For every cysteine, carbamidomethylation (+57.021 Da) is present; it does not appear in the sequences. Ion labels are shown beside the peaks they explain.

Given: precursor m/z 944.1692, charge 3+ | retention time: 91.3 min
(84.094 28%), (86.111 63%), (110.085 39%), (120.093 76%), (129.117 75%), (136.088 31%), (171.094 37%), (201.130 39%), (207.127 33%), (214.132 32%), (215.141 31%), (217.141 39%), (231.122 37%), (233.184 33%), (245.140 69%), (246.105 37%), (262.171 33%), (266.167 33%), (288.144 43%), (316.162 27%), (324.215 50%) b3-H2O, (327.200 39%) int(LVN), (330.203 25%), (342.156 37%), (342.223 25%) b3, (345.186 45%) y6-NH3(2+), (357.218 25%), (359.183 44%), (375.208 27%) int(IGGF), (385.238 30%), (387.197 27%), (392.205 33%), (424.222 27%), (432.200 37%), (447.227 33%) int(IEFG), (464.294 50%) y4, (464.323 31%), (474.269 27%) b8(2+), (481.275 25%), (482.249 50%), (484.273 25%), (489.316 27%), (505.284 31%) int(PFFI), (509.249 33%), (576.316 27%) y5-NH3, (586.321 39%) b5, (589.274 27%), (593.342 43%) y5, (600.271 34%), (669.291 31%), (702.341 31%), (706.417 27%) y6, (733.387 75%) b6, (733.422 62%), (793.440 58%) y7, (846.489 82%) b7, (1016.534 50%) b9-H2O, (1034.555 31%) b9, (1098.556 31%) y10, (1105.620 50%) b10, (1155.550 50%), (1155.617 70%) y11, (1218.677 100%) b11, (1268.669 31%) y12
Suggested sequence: KVNPFFITSALVNMIGGFTSIEFGIK (prob. 99%)
Error: -9.9 ppm | Backbone bonds with an ion: 15 of 25 | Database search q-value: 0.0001 | Order not fixed by the main ion series: K1-N3, P4-F5, V12-M14, G17-T19, F23-K26

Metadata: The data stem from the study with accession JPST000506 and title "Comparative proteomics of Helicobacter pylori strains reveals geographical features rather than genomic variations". Sample conditions: organism: Helicobacter pylori. Protease: trypsin.